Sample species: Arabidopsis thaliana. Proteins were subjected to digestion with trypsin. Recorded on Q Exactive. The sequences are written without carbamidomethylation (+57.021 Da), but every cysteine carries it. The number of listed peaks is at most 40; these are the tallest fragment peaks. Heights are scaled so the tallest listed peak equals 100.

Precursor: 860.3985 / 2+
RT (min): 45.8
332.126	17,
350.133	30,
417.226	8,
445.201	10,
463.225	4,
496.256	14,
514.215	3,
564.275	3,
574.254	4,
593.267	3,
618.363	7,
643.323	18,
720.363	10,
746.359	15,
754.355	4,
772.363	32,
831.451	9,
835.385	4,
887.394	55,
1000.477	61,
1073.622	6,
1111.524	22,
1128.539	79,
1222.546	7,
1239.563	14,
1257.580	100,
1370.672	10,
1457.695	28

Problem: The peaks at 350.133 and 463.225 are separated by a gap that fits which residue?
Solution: The gap comes to 113.092. The residue that fits is leucine or isoleucine (L/I), residue mass 113.084.

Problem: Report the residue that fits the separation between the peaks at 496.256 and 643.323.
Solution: It works out to 147.067, which fits phenylalanine (F) (residue mass 147.068).

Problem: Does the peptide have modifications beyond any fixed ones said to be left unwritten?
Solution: No.

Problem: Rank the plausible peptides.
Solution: FDSLEQLDEFSRSF [0.99]

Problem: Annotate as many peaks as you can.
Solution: b3-18 (332.126), b3 (350.133), b4 (463.225), y4 (496.256), b5-18 (574.254), y5 (643.323), y6-18 (754.355), y6 (772.363), y7 (887.394), y8 (1000.477), y9-17 (1111.524), y9 (1128.539), y10-18 (1239.563), y10 (1257.580), y11 (1370.672), y12 (1457.695)